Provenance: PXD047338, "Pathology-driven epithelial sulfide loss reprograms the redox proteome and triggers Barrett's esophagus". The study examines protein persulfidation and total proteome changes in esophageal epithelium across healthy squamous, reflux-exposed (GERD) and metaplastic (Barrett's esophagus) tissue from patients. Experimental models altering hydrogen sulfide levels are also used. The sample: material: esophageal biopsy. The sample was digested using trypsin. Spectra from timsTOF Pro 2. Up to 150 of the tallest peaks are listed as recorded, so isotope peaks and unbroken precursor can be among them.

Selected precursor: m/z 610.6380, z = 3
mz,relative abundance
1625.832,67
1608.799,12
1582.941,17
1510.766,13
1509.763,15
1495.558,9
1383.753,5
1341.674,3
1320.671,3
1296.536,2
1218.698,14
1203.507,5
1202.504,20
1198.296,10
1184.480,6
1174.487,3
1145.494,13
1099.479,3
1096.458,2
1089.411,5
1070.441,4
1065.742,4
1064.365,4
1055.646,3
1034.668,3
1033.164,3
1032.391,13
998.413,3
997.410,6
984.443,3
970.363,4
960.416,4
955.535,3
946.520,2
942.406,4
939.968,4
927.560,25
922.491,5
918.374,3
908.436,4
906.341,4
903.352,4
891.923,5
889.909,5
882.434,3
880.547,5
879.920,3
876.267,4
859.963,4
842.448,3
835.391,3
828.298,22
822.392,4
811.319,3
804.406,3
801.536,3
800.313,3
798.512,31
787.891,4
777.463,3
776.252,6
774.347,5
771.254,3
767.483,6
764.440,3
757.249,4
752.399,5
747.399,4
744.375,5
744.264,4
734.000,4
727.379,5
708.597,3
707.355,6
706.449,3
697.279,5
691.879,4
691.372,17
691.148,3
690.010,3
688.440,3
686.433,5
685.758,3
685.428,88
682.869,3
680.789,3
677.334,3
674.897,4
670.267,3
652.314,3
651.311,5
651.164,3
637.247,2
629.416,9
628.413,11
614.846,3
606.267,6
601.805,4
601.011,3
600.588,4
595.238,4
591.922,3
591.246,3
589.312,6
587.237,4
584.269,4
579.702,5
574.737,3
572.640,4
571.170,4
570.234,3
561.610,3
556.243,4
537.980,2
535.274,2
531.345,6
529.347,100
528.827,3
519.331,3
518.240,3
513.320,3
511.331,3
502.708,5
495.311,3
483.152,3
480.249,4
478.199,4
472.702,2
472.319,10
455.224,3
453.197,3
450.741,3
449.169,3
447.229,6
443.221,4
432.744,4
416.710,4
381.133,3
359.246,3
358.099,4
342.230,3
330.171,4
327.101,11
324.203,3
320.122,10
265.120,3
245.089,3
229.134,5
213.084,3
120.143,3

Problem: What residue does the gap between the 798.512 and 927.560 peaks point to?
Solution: The observed gap, 129.048, agrees with the residue mass of glutamate (E), 129.043.

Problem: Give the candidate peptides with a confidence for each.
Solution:
- GFDEYM[Dioxidation]KELGVGIALR [very likely]

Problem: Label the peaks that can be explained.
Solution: 320.122 b3, 327.101 int. YM[Dioxidation], 359.246 y3, 449.169 b4, 472.319 y4, 519.331 y10-H2O^2+, 529.347 y5, 571.170 int. DEYM[Dioxidation], 628.413 y6, 682.869 y12-NH3^2+, 685.428 y7, 686.433 y7 isotope, 691.372 y12^2+, 691.879 y12^2+ isotope, 747.399 y13-NH3^2+, 757.249 b6-H2O, 798.512 y8, 804.406 y14-H2O^2+, 903.352 b7, 927.560 y9, 1032.391 b8, 1055.646 y10, 1145.494 b9, 1184.480 b10-H2O, 1202.504 b10, 1203.507 b10 isotope, 1218.698 y11, 1608.799 y14-NH3, 1625.832 y14

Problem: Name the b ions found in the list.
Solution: b3, b4, b7, b8, b9 and b10.

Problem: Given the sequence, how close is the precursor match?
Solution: Expected m/z 610.6416; deviation -5.9 ppm.